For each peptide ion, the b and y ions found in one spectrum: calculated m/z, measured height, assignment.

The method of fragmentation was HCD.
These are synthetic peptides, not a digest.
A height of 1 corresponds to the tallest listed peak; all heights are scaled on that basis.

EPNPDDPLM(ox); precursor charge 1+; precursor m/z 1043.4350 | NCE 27
BEGIN PEAKS
> 166.053|0.07 y_1
> 227.103|0.01 b_2
> 279.137|0.05 y_2
> 341.146|0.03 b_3
> 376.190|1.00 y_3
> 438.198|0.01 b_4
> 491.217|0.18 y_4
> 553.225|0.03 b_5
> 606.244|0.01 y_5
> 668.252|0.22 b_6
> 703.297|0.62 y_6
> 765.305|0.01 b_7
> 817.340|0.09 y_7
> 878.389|0.08 b_8
> 914.392|0.03 y_8
END PEAKS

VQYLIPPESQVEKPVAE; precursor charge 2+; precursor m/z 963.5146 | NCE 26
BEGIN PEAKS
> 219.098|0.01 y_2
> 228.134|0.18 b_2
> 391.198|0.31 b_3
> 415.219|0.03 y_4
> 504.282|0.36 b_4
> 543.314|0.02 y_5
> 606.809|0.01 y_11++
> 617.366|0.17 b_5
> 655.335|0.23 y_12++
> 672.356|0.01 y_6
> 711.877|0.01 y_13++
> 714.419|0.01 b_6
> 771.425|0.01 y_7
> 899.483|0.01 y_8
> 986.515|0.01 y_9
> 1027.546|0.01 b_9
> 1115.558|0.01 y_10
> 1212.611|0.03 y_11
> 1254.673|0.01 b_11
> 1309.663|1.00 y_12
> 1422.747|0.05 y_13
> 1535.832|0.01 y_14
> 1698.895|0.02 y_15
END PEAKS

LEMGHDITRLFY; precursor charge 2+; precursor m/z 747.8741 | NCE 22
BEGIN PEAKS
> 182.081|0.13 y_1
> 243.134|0.10 b_2
> 329.150|0.08 y_2
> 527.261|0.07 b_9++
> 532.780|0.11 y_8++
> 561.291|0.09 y_9++
> 583.803|0.26 b_10++
> 626.811|0.48 y_10++
> 657.337|1.00 b_11++
> 683.282|0.10 b_6
> 691.332|0.06 y_11++
> 699.382|0.09 y_5
> 796.366|0.06 b_7
> 812.466|0.06 y_6
> 927.493|0.13 y_7
> 1053.515|0.06 b_9
> 1064.552|0.05 y_8
> 1252.614|0.05 y_10
END PEAKS

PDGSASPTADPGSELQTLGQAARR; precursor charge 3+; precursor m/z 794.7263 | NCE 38
BEGIN PEAKS
> 175.119|0.08 y_1
> 213.087|0.11 b_2
> 270.108|0.10 b_3
> 329.691|0.01 y_6++
> 331.220|0.01 y_2
> 357.140|0.06 b_4
> 386.233|0.01 y_7++
> 402.257|0.01 y_3
> 428.178|0.01 b_5
> 436.757|0.01 y_8++
> 473.294|0.01 y_4
> 500.786|0.01 y_9++
> 515.210|0.02 b_6
> 557.328|0.04 y_10++
> 601.353|0.01 y_5
> 621.849|0.01 y_11++
> 658.374|0.01 y_6
> 665.365|0.01 y_12++
> 693.876|0.01 y_13++
> 742.402|1.00 y_14++
> 771.458|0.01 y_7
> 799.916|0.01 y_15++
> 835.434|0.01 y_16++
> 872.506|0.01 y_8
> 885.958|0.01 y_17++
> 899.374|0.01 b_10
> 934.485|0.06 y_18++
> 978.001|0.03 y_19++
> 1000.565|0.01 y_9
> 1013.519|0.02 y_20++
> 1057.035|0.01 y_21++
> 1085.546|0.01 y_22++
> 1113.649|0.01 y_10
> 1143.059|0.01 y_23++
> 1329.723|0.01 y_12
> 1483.798|0.01 y_14
END PEAKS

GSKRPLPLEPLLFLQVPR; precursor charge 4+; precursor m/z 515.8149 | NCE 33
BEGIN PEAKS
> 136.589|0.02 y_2++
> 175.119|0.08 y_1
> 186.124|0.01 y_3++
> 250.153|0.02 y_4++
> 272.172|0.25 y_2
> 306.695|0.08 y_5++
> 320.200|0.01 b_6++
> 368.727|0.02 b_7++
> 371.240|0.34 y_3
> 380.229|0.03 y_6++
> 425.269|0.10 b_8++
> 429.257|0.01 b_4
> 436.771|0.01 y_7++
> 489.790|0.34 b_9++
> 499.299|1.00 y_4
> 526.310|0.01 b_5
> 538.317|0.49 b_10++
> 594.859|0.80 b_11++
> 612.383|0.56 y_5
> 629.380|0.01 b_17+++
> 639.394|0.08 b_6
> 639.400|0.08 y_16+++
> 651.401|0.69 b_12++
> 711.429|0.04 y_12++
> 724.935|0.34 b_13++
> 736.446|0.01 b_7
> 759.451|0.40 y_6
> 781.477|0.02 b_14++
> 845.506|0.01 b_15++
> 849.531|0.06 b_8
> 872.535|0.10 y_7
> 978.573|0.20 b_9
> 985.619|0.01 y_8
> 1188.710|0.04 b_11
> 1301.794|0.02 b_12
END PEAKS

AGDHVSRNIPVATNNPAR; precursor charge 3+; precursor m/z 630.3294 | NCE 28
BEGIN PEAKS
> 175.119|0.06 y_1
> 244.093|0.05 b_3
> 343.209|0.08 y_3
> 362.180|0.04 b_7++
> 381.152|0.09 b_4
> 419.202|0.63 b_8++
> 457.252|0.04 y_4
> 470.254|0.39 y_9++
> 475.744|1.00 b_9++
> 480.220|0.10 b_5
> 524.270|0.25 b_10++
> 571.295|0.15 y_5
> 573.804|0.29 b_11++
> 609.323|0.24 b_12++
> 661.868|0.03 y_12++
> 672.342|0.23 y_6
> 705.384|0.43 y_13++
> 716.868|0.04 b_14++
> 723.353|0.03 b_7
> 743.379|0.56 y_7
> 754.918|0.35 y_14++
> 773.890|0.04 b_15++
> 822.416|0.03 b_16++
> 823.448|0.10 y_15++
> 837.396|0.21 b_8
> 842.448|0.20 y_8
> 939.501|1.00 y_9
> 950.480|0.39 b_9
> 1166.628|0.04 y_11
END PEAKS

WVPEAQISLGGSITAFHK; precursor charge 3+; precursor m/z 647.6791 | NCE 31
BEGIN PEAKS
> 147.113|0.10 y_1
> 284.172|0.29 y_2
> 286.155|0.47 b_2
> 358.708|0.02 y_6++
> 402.224|0.04 y_7++
> 430.735|0.07 y_8++
> 431.240|0.17 y_3
> 459.246|0.12 y_9++
> 502.277|0.16 y_4
> 515.788|0.03 y_10++
> 559.304|0.03 y_11++
> 603.325|0.40 y_5
> 715.394|0.14 y_14++
> 716.409|0.12 y_6
> 779.915|0.03 y_15++
> 803.441|0.11 y_7
> 828.441|0.91 y_16++
> 860.462|0.27 y_8
> 917.484|1.00 y_9
> 1030.568|0.25 y_10
> 1117.600|0.65 y_11
> 1230.684|0.19 y_12
END PEAKS

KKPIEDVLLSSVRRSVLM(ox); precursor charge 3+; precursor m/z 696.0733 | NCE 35
BEGIN PEAKS
> 129.102|1.00 b_2++
> 166.053|0.60 y_1
> 257.197|0.25 b_2
> 279.137|0.05 y_2
> 311.173|0.01 y_5++
> 525.790|0.02 y_9++
> 582.332|0.02 y_10++
> 621.339|0.02 y_5
> 638.874|0.03 y_11++
> 688.408|0.10 y_12++
> 745.922|0.07 y_13++
> 810.443|0.26 y_14++
> 866.985|0.11 y_15++
> 915.511|0.97 y_16++
> 979.559|0.04 y_17++
END PEAKS